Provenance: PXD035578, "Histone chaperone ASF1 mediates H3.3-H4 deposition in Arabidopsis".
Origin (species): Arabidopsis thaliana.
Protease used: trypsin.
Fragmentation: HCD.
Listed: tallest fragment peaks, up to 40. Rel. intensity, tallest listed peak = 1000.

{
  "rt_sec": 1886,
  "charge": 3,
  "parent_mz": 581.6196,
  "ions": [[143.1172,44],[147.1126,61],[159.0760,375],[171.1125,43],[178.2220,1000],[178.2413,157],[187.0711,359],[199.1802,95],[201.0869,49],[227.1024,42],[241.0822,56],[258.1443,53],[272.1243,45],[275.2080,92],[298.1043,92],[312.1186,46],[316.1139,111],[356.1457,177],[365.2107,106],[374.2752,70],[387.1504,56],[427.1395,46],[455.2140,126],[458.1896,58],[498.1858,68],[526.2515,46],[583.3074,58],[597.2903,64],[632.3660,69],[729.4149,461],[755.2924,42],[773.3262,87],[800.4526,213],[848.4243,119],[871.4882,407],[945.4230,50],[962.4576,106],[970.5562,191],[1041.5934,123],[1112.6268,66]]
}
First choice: GEEGEEAAVAAPEEVKK
Confidence: secure, 99%
Elemental formula: C73H119N19O30 | Calculated monoisotopic mass: 1741.8370 Da | Error: -0.0 ppm | Share of listed intensity explained: 62% | Bonds covered: 12 of 16 | Species: Arabidopsis thaliana | Neutral mass: 1741.837 Da | Specificity: one end was not made by the enzyme | Order not shown by the fragments: G1-E2, G4-E6
Peak assignments: 729.4149: y6+, 871.4882: y8+, 159.0760: a2+, 187.0711: b2+, 800.4526: y7+, 970.5562: y9+, 356.1457: internal PEE, 455.2140: internal PEEV, 1041.5934: y10+, 316.1139: b3+, 365.2107: y6++, 298.1043: b3-H2O+, 275.2080: y2+, 374.2752: y3+, 632.3660: y5+, 1112.6268: y11+, 147.1126: y1+, 583.3074: internal PEEVK, 387.1504: internal GEEA, 201.0869: internal EA, 272.1243: internal EAA, 143.1172: internal AV-CO, 171.1125: internal AV, 227.1024: internal PE